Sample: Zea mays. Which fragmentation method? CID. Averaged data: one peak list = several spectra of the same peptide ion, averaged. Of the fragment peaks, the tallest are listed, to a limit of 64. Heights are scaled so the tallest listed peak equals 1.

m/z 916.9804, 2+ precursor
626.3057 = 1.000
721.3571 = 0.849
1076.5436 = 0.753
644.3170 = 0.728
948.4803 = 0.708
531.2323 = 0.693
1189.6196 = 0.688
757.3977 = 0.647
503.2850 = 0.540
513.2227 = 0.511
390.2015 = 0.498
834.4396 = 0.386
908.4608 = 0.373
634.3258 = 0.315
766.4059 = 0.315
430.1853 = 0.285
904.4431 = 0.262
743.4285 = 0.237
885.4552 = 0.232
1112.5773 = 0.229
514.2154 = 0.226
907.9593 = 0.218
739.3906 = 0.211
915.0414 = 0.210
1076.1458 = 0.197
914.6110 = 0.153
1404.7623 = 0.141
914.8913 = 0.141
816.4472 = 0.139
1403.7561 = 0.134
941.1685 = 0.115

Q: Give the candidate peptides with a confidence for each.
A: SDVQTILQNLSMLSQR (firm)

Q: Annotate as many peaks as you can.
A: 626.31 (b(6)-18), 721.36 (y(6)), 1076.54 (y(9)), 644.32 (b(6)), 948.48 (y(8)), 531.23 (b(5)), 1189.62 (y(10)), 757.40 (b(7)), 503.29 (y(4)), 513.22 (b(5)-18), 390.20 (y(3)), 834.44 (y(7)), 908.46 (p-17^2+), 634.33 (y(5)), 766.41 (y(13)^2+), 430.19 (b(4)), 885.46 (b(8)), 1112.58 (b(10)), 907.96 (p-18^2+), 739.39 (b(7)-18), 1404.76 (y(12) isotope), 1403.76 (y(12))

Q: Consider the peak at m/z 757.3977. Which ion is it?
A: What appears at m/z 757.3977 is b(7), namely the first 7 residues (SDVQTIL), charge 1+.

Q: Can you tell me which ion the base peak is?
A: Ion: b(6)-18. m/z: 626.3057. Corresponds to the first 6 residues (SDVQTI), charge 1+ after loss of water.

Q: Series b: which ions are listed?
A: b4, b5, b6, b7, b8 and b10.